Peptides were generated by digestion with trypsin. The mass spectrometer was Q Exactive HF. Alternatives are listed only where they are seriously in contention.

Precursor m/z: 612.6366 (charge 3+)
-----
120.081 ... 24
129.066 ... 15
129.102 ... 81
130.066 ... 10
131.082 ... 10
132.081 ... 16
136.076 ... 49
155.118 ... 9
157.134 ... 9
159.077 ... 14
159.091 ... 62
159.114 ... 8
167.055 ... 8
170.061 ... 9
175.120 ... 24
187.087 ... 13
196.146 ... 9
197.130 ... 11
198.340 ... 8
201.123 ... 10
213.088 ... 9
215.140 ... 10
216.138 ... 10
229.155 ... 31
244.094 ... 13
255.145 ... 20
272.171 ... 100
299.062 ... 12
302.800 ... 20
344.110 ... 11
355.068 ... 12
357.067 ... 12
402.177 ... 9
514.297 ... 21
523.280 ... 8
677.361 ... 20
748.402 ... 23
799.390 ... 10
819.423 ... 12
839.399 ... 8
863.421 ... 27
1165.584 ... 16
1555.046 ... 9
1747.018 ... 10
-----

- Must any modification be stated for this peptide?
  None.

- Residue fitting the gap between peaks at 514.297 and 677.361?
  The two peaks differ by 163.064; this matches tyrosine (Y), residue mass 163.063.

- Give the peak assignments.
  - 175.120: y1+ +R
- 272.171: y2+ +P
- 514.297: y4+ +IE
- 677.361: y5+ +Y
- 748.402: y6+ +A
- 863.421: y7+ +D
- 1165.584: y10+ +SSK
- 129.066: b2+ +AG
- 244.094: b3+ +D
- 255.145: y2-NH3+
- 201.123: int LS
- 136.076: immonium Y
- 159.091: immonium W

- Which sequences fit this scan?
  AGDWQLSSKDAYIEPR (prob. 99%)

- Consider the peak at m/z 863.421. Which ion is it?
  m/z 863.421 represents y7+, namely the last 7 residues (DAYIEPR), charge 1+.

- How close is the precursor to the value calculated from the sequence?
  The calculated value is m/z 612.6356, and the resulting error is +1.6 ppm.

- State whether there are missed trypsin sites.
  Missed sites: 1, after K9.